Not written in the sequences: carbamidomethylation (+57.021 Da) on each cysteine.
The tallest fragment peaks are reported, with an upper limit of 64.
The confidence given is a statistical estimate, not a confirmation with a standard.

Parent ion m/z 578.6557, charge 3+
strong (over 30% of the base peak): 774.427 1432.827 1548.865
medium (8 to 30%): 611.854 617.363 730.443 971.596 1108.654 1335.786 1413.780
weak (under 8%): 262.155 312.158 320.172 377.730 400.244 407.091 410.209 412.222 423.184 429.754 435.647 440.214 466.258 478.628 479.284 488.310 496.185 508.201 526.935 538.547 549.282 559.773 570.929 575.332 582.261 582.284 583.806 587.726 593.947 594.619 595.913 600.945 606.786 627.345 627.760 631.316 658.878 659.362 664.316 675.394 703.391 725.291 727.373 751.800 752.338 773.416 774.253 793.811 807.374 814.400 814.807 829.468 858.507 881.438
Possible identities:
1. SVDPLNHLQLELLSR, probability 0.99
Mods: none; Precursor error: -1.1 ppm; Intensity explained: 50%; Cleavages seen: 11 of 14; Protein match: Phosphoenolpyruvate carboxylase (ppc, Q9A871); Species: Caulobacter vibrioides; Order taken from the database: S1-V2, S14-R15
Explained peaks:
262.155: y2
488.310: y4
617.363: y5
730.443: y6
858.507: y7
429.754: y7++
971.596: y8
1108.654: y9
611.854: y10++
1335.786: y11
1432.827: y12
774.427: y13++
312.158: int VDP
440.214: int DPLN
575.332: int PLNHL
703.391: int PLNHLQ

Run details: The biological source of the sample is Caulobacter vibrioides NA1000. enzyme=trypsin. Measurements were performed with timsTOF Pro as the instrument.